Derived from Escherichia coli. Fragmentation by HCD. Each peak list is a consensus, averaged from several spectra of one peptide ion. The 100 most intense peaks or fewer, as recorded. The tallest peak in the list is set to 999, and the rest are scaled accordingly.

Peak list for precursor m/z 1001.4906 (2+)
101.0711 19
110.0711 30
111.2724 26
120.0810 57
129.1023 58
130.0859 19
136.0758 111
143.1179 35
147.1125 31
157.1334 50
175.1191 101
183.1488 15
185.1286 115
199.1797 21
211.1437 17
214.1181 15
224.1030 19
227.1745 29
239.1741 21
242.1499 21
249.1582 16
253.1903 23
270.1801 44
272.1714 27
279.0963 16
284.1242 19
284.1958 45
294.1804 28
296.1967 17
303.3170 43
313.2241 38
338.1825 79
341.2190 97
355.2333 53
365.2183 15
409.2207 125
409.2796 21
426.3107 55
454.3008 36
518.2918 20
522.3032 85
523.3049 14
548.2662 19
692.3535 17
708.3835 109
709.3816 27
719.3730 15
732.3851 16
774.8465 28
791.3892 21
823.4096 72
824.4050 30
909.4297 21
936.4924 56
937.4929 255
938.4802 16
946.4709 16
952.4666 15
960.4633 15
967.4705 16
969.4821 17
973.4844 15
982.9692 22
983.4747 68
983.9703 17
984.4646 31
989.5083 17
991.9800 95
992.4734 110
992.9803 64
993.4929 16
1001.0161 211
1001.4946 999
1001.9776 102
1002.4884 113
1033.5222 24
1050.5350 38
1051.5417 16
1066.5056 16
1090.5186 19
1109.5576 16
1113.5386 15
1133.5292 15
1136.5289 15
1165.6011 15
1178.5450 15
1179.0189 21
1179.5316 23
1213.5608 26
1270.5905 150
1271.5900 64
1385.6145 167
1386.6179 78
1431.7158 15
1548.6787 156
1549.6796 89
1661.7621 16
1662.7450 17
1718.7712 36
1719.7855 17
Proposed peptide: LAVGLYDGM[Dioxidation]NLDWLAYR
Probability: 99%
Alternative assignments: none
Modified residues: dioxidation on M9 | Molecular formula: C91H136N22O27S | Monoisotopic mass: 2000.9666 Da | Cleavages seen: 15 of 16 | From protein: Tryptophanase (tnaA, P0A853) | Residues: 318-334 | Species: Escherichia coli
Labelled peaks: [(136.0758, "immonium Y"), (157.1334, "a2"), (175.1191, "y1"), (185.1286, "b2"), (270.1801, "int. VGL"), (279.0963, "int. YD"), (284.1958, "b3"), (313.2241, "a4"), (338.1825, "y2"), (341.2190, "b4"), (409.2207, "y3"), (426.3107, "a5"), (454.3008, "b5"), (522.3032, "y4"), (523.3049, "y4 M+1"), (708.3835, "y5"), (709.3816, "y5 M+1"), (732.3851, "b7"), (774.8465, "y12^2"), (823.4096, "y6"), (824.4050, "y6 M+1"), (909.4297, "y15^2"), (936.4924, "y7"), (1001.4946, "prec^2"), (1050.5350, "y8"), (1051.5417, "y8 M+1"), (1213.5608, "y9"), (1270.5905, "y10"), (1271.5900, "y10 M+1"), (1385.6145, "y11"), (1386.6179, "y11 M+1"), (1548.6787, "y12"), (1549.6796, "y12 M+1"), (1661.7621, "y13"), (1662.7450, "y13 M+1"), (1718.7712, "y14"), (1719.7855, "y14 M+1")]